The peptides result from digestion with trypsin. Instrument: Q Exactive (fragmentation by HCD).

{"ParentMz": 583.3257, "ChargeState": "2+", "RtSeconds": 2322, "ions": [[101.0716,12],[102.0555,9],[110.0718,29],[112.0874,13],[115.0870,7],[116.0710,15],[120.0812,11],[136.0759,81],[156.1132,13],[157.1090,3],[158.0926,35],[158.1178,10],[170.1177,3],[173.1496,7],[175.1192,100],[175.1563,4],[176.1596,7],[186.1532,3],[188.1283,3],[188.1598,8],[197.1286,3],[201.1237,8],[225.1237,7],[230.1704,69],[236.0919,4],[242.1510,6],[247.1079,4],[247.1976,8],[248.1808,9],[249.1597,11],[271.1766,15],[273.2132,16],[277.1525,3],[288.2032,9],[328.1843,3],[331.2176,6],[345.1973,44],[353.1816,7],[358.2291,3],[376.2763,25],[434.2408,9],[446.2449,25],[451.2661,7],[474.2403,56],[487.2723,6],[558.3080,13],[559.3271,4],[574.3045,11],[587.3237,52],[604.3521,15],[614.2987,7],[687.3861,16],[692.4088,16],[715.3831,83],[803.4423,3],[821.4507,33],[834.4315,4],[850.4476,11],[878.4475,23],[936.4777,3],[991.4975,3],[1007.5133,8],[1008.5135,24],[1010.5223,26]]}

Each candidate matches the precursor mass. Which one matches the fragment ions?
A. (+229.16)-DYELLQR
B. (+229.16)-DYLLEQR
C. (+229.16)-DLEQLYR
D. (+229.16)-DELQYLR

D, which is (+229.16)-DELQYLR.

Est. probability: 0.99
Ions assigned:
175.1192 y1
288.2032 y2
451.2661 y3
692.4088 y5
821.4507 y6
345.1973 b1
474.2403 b2
587.3237 b3
715.3831 b4
878.4475 b5
157.1090 y1-H2O
158.0926 y1-NH3
271.1766 y2-NH3
434.2408 y3-NH3
803.4423 y6-H2O
446.2449 a2
559.3271 a3
687.3861 a4
850.4476 a5
242.1510 int(LQ)
249.1597 int(YL-CO)
277.1525 int(YL)
101.0716 Imm-Q
102.0555 Imm-E
112.0874 Imm-R-NH3
136.0759 Imm-Y
230.1704 cleaved tag